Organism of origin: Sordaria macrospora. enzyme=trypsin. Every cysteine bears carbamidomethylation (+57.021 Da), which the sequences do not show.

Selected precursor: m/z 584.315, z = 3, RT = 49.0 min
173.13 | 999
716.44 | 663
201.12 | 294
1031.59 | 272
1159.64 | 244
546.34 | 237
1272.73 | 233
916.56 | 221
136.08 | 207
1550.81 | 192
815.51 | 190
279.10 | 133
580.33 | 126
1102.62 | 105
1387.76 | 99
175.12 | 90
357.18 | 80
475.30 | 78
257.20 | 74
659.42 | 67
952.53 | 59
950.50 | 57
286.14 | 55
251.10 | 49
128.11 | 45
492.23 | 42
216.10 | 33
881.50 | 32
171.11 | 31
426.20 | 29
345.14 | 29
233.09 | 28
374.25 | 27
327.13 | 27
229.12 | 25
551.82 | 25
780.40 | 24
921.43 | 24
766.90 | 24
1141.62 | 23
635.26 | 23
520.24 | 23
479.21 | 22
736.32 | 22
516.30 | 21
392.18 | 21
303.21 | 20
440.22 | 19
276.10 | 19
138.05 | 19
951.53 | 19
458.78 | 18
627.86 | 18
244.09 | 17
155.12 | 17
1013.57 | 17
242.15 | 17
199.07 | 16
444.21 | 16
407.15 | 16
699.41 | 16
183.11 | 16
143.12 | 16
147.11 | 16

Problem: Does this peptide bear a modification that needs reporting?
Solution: No, nothing to report.

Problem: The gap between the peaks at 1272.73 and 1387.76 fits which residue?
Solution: That is a gap of 115.03, so it matches aspartate (D) (residue mass 115.03).

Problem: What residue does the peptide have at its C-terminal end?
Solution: R, that is, arginine.

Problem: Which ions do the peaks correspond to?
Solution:
136.08  imm Y
143.12  internal LG-CO
171.11  internal LG
173.13  a2
175.12  y1
183.11  b2-H2O
201.12  b2
229.12  internal DL
242.15  internal LGA
244.09  internal GAD
251.10  internal YD-CO
279.10  internal YD
286.14  internal DLG
303.21  y2
345.14  internal GADT
357.18  internal DLGA
374.25  y3
392.18  internal YDL
458.78  y9^2
475.30  y4
479.21  b4
516.30  y10^2
546.34  y5
551.82  y11^2
580.33  y12^2
627.86  y13-H2O^2
659.42  y6
699.41  y7-NH3
716.44  y7
766.90  y15-H2O^2
780.40  b16-NH3^2
815.51  y8
916.56  y9
1013.57  y10-H2O
1031.59  y10
1102.62  y11
1141.62  y12-H2O
1159.64  y12
1272.73  y13
1387.76  y14
1550.81  y15

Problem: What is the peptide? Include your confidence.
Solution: {"TVYDLGADTVGIATAKR": 0.99}

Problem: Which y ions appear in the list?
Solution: y1, y2, y3, y4, y5, y6, y7, y8, y9, y10, y11, y12, y13, y14 and y15.